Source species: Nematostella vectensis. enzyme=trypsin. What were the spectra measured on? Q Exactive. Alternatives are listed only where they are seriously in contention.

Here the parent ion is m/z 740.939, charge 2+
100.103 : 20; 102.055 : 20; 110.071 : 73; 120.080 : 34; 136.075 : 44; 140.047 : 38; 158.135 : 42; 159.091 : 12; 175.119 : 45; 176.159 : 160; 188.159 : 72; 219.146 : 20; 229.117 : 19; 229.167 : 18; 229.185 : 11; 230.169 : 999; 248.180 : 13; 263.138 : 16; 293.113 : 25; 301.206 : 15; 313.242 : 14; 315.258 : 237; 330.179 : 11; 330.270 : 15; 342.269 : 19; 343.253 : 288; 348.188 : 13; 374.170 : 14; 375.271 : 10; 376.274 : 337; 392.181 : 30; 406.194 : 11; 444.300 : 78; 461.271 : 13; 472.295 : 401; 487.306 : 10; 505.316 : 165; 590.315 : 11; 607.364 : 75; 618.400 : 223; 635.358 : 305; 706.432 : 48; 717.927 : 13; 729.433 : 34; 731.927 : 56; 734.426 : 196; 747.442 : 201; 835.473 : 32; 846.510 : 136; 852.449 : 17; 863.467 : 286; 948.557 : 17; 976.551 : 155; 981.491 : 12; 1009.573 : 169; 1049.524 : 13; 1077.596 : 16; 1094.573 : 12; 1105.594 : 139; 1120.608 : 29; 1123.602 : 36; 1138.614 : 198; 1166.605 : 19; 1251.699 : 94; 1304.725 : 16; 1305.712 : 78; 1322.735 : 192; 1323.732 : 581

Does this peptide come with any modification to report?
Yes, it bears a TMT 6/10/11-plex tag on the N-terminus and a TMT 6/10/11-plex tag on K8.

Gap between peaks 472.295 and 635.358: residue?
That is a gap of 163.063, so it matches tyrosine (Y) (residue mass 163.063).

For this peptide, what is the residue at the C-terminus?
Lysine [K].

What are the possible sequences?
1. (tmt)-IEYVELEK(tmt) 99%

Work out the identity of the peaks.
y1+	376.274
y2+	505.316
y3+	618.400
y4+	747.442
y5+	846.510
y6+	1009.573
y7+	1138.614
b1+	343.253
b2+	472.295
b3+	635.358
b4+	734.426
b5+	863.467
b6+	976.551
b7+	1105.594
y2-H2O+	487.306
y4-H2O+	729.433
y7-H2O+	1120.608
a1+	315.258
a2+	444.300
a3+	607.364
a4+	706.432
a5+	835.473
a6+	948.557
a7+	1077.596
precursor-H2O++	731.927
internal VE	229.117
internal YV	263.138
internal EY	293.113
internal EYV-H2O	374.170
internal EYV	392.181
Imm-E	102.055
Imm-Y	136.075
cleaved tag	230.169

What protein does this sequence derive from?
Multiple PDZ domain protein (NEMVEDRAFT_v1g216282, A7SRG3), residues 934 to 941.